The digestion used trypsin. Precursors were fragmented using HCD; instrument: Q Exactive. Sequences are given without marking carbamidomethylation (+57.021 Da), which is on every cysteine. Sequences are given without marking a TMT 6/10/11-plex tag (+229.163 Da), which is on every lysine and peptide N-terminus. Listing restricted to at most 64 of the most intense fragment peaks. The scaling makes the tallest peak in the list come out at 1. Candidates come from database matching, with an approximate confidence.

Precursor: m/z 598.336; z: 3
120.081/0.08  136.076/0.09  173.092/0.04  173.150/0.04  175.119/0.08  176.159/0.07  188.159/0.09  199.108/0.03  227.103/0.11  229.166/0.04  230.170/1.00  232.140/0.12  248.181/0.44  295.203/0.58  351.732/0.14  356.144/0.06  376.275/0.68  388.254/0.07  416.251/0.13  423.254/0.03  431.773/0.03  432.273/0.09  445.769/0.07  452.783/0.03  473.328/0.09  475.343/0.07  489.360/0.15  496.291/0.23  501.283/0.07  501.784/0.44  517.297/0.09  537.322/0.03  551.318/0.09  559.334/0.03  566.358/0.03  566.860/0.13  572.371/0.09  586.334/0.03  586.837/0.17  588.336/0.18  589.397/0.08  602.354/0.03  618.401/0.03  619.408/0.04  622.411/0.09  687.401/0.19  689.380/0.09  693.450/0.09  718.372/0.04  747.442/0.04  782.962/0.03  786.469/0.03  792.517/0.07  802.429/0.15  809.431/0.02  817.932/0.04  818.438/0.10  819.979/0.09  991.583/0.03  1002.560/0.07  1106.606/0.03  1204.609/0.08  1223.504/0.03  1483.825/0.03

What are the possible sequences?
WTAVDTSVDGRK
Chance of being right: 0.99

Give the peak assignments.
{"whole tag": 230.170, "y(3)++": 295.203, "y(1)": 376.275, "a(1)": 388.254, "b(1)": 416.251, "y(6)++": 445.769, "y(7)++": 496.291, "b(2)": 517.297, "y(3)-NH3": 572.371, "b(3)": 588.336, "y(3)": 589.397, "b(4)": 687.401, "y(11)++": 689.380, "y(5)-NH3": 786.469, "b(5)": 802.429, "y(7)": 991.583, "y(8)": 1106.606, "b(9)": 1204.609}

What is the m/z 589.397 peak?
m/z: 589.397 | Ion: y(3) | Description: the last 3 residues (GRK), charge 1+

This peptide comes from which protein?
Cation-independent mannose-6-phosphate receptor (IGF2R, P11717), residues 1106 to 1117.

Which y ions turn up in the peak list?
y1, y3, y6, y7, y8 and y11.